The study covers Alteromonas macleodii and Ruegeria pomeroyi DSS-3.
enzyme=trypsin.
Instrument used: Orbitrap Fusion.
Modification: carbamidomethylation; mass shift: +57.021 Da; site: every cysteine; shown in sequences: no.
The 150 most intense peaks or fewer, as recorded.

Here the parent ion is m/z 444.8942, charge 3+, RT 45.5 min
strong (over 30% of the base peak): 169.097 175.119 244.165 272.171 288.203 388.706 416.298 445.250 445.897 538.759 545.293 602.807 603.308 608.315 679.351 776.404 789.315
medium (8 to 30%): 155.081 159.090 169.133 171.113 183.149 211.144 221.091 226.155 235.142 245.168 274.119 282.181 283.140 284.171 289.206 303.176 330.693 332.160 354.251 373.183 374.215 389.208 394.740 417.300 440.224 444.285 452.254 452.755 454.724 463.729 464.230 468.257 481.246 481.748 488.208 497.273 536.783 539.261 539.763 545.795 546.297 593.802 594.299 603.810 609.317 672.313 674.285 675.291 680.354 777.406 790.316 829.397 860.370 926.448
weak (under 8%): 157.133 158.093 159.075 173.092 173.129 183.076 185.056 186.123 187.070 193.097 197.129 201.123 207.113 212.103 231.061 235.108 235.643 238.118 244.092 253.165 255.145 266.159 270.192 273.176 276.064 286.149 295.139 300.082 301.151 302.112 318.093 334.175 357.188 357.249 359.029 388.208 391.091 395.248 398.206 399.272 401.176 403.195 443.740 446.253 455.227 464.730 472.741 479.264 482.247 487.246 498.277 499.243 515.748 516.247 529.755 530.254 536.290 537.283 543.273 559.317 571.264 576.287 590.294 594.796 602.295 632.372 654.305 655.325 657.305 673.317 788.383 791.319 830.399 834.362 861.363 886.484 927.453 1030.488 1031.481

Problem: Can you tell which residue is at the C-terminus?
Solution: K (lysine).

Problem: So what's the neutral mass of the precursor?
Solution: Using (m/z − 1.00728) × 3, the mass is 1331.661 Da.

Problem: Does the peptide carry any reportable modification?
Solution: No.

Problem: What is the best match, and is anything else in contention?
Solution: GADWDRTDLRK
Conf.: confident, 98%
Also possible: none close

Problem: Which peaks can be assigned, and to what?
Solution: y3 +LRK 416.298, y5 +TD 632.372, y6^2 +R 394.740, y7^2 +D 452.254, y8^2 +W 545.293, y9^2 +D 602.807, b3 +GAD 244.092, y3-NH3 399.272, y8-H2O^2 536.290, y8-NH3^2 536.783, y9-H2O^2 593.802, y9-NH3^2 594.299, Imm-W 159.090, y3 iso1 417.300, y7^2 iso1 452.755, y8-NH3^2 iso1 537.283, y8^2 iso1 545.795, y8^2 iso2 546.297, y9-NH3^2 iso1 594.796, y9^2 iso1 603.308, y9^2 iso2 603.810

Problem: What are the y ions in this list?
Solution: y3, y5, y6, y7, y8 and y9.

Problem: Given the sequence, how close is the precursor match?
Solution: We calculate m/z 444.8933, so the error is +1.9 ppm.